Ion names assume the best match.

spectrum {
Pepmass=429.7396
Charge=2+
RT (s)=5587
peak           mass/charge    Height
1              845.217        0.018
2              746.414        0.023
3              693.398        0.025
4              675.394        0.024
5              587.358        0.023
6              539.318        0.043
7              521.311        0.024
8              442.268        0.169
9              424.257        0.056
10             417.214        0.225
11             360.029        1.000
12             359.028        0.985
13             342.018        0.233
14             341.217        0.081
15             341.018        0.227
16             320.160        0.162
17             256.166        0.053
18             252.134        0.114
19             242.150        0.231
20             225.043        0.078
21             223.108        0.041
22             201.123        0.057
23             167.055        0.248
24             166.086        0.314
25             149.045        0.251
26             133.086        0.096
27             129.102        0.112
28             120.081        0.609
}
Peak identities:
166.09,y1
223.11,y2
320.16,y3
417.21,y4
242.15,b2
341.22,b3
442.27,b4
539.32,b5
693.40,b7
424.26,b4-H2O
521.31,b5-H2O
252.13,internal PPG
120.08,immonium F
Hits:
1. IQVTPPGF (firm, 99%)
Modified residues: none; Monoisotopic mass: 857.4647 Da; Bonds covered: 6 of 7; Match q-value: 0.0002; Organism: Homo sapiens; Precursor neutral mass: 857.465 Da; Termini: one end was not made by the enzyme; Residues the ladder does not order: I1-Q2

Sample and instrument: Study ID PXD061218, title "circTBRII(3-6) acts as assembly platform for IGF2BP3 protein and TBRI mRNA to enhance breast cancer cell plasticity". The specimen is from Homo sapiens. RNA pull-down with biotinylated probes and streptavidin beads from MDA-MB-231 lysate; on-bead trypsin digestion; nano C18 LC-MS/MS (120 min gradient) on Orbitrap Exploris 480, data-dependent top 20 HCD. Digestion of the proteins employed trypsin. Spectra were acquired by HCD fragmentation; the instrument was Orbitrap Exploris 480.